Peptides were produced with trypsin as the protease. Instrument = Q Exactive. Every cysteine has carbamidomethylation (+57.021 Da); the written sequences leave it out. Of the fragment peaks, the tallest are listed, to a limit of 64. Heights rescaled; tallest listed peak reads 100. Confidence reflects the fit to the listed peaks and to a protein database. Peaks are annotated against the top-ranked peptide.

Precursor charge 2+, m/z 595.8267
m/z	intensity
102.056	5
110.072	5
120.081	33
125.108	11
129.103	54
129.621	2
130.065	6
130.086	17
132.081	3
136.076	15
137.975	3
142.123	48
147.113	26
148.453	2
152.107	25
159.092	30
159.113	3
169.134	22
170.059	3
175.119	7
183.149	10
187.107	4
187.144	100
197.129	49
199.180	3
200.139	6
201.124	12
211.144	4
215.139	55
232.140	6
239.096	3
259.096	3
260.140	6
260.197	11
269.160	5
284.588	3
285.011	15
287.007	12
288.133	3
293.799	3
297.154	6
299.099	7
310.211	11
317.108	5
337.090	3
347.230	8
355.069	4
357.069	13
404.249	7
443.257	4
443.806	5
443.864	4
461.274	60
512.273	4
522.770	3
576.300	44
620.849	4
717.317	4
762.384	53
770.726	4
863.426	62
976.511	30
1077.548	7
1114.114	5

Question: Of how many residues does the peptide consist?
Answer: A total of 11 residues.

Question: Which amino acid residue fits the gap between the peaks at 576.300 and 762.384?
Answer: The gap amounts to 186.084; the matching residue is tryptophan (W) at residue mass 186.079.

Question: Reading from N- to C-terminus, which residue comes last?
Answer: K = lysine.

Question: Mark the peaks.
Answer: 129.10 y1-H2O; 130.09 y1-NH3; 147.11 y1; 159.09 Imm-W; 187.14 a2; 197.13 b2-H2O; 201.12 internal SL; 215.14 b2; 260.14 internal TW-CO; 260.20 y2; 288.13 internal TW; 310.21 b3-H2O; 317.11 internal N(deam)GGS; 347.23 y3; 404.25 y4; 443.26 y5-H2O; 461.27 y5; 576.30 y6; 762.38 y7; 863.43 y8; 976.51 y9

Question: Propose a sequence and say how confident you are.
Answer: LTLTWN(deam)GGSLK
Certainty: confident

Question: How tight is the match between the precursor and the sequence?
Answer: The m/z should be 595.8244 in theory, so the error is +3.8 ppm.

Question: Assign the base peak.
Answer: m/z 187.144 is labelled a2, which refers to the first 2 residues (LT), charge 1+, minus CO.